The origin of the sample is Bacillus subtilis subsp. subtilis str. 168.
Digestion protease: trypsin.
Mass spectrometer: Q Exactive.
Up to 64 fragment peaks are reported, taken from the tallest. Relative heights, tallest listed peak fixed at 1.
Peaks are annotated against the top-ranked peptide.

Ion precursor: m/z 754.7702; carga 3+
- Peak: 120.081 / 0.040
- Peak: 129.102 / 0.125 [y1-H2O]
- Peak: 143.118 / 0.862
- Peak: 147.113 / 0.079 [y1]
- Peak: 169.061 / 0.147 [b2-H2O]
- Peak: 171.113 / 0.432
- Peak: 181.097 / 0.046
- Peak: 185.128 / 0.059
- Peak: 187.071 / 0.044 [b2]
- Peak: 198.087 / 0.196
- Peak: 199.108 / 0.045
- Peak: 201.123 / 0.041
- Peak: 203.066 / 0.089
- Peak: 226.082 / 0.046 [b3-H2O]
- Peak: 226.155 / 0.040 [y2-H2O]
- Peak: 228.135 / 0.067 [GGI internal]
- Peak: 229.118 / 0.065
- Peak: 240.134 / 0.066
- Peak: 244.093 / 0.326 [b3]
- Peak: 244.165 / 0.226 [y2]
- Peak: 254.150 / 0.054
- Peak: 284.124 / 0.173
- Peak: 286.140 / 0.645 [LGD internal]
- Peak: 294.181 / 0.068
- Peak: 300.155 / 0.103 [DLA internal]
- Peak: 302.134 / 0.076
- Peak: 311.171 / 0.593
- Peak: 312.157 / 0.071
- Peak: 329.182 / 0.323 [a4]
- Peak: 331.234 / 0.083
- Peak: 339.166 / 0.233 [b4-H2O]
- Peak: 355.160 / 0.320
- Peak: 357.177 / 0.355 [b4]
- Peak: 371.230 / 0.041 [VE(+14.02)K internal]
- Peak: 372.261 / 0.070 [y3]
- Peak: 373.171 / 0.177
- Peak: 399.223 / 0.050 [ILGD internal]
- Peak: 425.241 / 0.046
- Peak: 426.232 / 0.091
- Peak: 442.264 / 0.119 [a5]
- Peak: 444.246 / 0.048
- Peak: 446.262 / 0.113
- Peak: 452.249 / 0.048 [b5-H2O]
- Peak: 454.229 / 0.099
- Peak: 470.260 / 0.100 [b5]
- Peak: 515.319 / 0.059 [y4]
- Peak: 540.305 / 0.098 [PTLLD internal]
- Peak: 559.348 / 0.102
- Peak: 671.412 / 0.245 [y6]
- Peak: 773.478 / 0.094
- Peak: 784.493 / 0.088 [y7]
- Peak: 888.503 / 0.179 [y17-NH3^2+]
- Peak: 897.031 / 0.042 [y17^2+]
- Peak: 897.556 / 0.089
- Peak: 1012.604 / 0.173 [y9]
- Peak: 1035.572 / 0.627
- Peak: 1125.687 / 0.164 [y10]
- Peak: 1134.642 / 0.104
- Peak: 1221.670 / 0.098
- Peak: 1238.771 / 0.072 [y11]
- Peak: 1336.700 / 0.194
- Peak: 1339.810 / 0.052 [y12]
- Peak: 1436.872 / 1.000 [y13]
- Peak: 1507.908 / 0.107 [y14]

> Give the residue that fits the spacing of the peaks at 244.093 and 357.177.
The step is 113.084; leucine or isoleucine (L/I) has residue mass 113.084 and matches it.

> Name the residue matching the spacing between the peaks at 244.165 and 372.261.
The residue mass of lysine (K) is 128.095, which matches the gap of 128.096.

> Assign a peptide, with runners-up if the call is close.
EGGILGDLAPTLLDLLGVE(+14.02)KPK [fairly confident]